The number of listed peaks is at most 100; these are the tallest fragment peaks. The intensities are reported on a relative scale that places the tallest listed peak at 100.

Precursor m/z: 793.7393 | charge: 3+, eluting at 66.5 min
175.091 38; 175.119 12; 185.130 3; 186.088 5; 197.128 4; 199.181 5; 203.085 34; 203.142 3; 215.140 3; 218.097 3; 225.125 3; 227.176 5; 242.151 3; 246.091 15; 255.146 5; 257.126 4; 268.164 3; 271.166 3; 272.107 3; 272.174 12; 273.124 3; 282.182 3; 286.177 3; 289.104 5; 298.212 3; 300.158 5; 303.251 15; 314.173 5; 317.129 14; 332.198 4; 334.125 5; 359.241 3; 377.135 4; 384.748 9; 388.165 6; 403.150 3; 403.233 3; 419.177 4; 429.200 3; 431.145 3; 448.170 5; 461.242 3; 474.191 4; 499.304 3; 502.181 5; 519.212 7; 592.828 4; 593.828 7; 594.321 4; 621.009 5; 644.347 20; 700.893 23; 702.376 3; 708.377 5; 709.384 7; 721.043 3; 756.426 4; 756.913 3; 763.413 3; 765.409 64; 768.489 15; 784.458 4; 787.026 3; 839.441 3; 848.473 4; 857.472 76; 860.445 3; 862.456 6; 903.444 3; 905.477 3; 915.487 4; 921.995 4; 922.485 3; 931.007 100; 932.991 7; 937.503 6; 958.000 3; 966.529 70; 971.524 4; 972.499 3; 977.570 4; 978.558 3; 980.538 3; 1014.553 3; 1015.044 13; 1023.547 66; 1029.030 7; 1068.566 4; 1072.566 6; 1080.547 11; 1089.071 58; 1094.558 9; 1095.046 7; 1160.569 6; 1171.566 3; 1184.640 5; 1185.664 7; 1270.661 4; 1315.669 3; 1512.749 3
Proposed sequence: AMMNAFK(prop)EITTMADRINLPR
Posterior probability: 90%
Other contenders: n/a
Formula: C102H171N29O30S3
Theoretical neutral mass: 2378.1909 Da
Precursor error: +2.2 ppm
Explained intensity: 75%
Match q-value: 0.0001
Organism: Homo sapiens
Residues whose order the peaks leave open: A1-M2, T11-D14, R15-I16, N17-L18
Peak identities: 931.007 -> y15++ | 857.472 -> y14++ | 966.529 -> y16++ | 1023.547 -> y17++ | 765.409 -> y13++ | 1089.071 -> y18++ | 175.091 -> a2 | 203.085 -> b2 | 700.893 -> y12++ | 644.347 -> y11++ | 246.091 -> internal-MN | 768.489 -> y6 | 317.129 -> internal-MNA | 1015.044 -> y17-NH3++ | 272.174 -> y2 | 175.119 -> y1 | 1080.547 -> y18-NH3++ | 384.748 -> y6++ | 519.212 -> b5 | 593.828 -> y10++ | 334.125 -> b3 | 255.146 -> y2-NH3 | 186.088 -> internal-NA | 314.173 -> internal-K(prop)E | 448.170 -> b4 | 502.181 -> b5-NH3 | 1068.566 -> y9-NH3 | 332.198 -> internal-FK(prop) | 848.473 -> y14-H2O++ | 377.135 -> internal-MMN | 921.995 -> y15-H2O++ | 1270.661 -> y11-NH3 | 197.128 -> internal-IT-H2O | 431.145 -> b4-NH3 | 218.097 -> internal-MN-CO | 922.485 -> y15-NH3++ | 1014.553 -> y17-H2O++ | 461.242 -> internal-FK(prop)E | 499.304 -> y4 | 286.177 -> internal-K(prop)E-CO | 958.000 -> y16-NH3++ | 215.140 -> internal-IT

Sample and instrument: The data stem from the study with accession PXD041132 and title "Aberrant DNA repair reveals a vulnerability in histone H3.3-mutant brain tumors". The biological source of the sample is Homo sapiens. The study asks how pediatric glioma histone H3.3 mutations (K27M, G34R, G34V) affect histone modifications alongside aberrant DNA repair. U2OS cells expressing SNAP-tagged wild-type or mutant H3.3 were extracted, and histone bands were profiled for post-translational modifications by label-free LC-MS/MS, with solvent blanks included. Sample details: strain: U2OS; material: cells (histone gel bands from total extract). The peptides come from proteins digested with trypsin. The mass spectrometer used was Q Exactive HF, with HCD as the fragmentation method.